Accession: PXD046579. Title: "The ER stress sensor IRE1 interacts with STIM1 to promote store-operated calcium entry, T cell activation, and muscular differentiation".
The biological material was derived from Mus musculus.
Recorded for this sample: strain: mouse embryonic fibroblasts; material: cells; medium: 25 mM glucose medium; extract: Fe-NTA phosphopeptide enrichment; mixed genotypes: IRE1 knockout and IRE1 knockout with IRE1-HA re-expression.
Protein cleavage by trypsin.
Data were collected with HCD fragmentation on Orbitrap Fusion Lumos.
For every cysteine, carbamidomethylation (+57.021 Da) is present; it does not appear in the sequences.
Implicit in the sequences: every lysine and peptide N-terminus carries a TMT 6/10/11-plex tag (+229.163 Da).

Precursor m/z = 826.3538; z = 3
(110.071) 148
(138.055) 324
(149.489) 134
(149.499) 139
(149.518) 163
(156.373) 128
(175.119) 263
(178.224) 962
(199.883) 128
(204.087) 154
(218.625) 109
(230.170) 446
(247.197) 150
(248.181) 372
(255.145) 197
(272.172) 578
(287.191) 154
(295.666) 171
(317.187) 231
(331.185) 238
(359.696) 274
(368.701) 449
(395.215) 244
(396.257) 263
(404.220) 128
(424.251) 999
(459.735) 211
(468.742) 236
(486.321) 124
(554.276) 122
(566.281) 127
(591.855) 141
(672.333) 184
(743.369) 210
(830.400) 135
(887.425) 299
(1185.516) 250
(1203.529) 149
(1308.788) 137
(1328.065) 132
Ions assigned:
175.12	y1+
272.17	y2+
672.33	y6+
743.37	y7+
830.40	y8+
887.43	y9+
1203.53	y13+
287.19	b1+
424.25	b2+
255.15	y2-NH3+
1185.52	y13-H2O+
295.67	b4-H3PO4++
331.19	b5-H3PO4++
359.70	b6-H3PO4++
395.22	b7-H3PO4++
459.74	b8-H3PO4++
396.26	a2+
110.07	imm H
230.17	whole tag
Proposed sequence: GHPS(ph)AGAEEEGGSDGSAAEAEPR (prob. 95%)
Mass error: +2.1 ppm; Intensity explained: 54%; Bonds covered: 9 of 22; Taxon: Mus musculus; Observed mass: 2476.040 Da; Order not fixed by the main ion series: P3-E10, G11-D14, A18-E21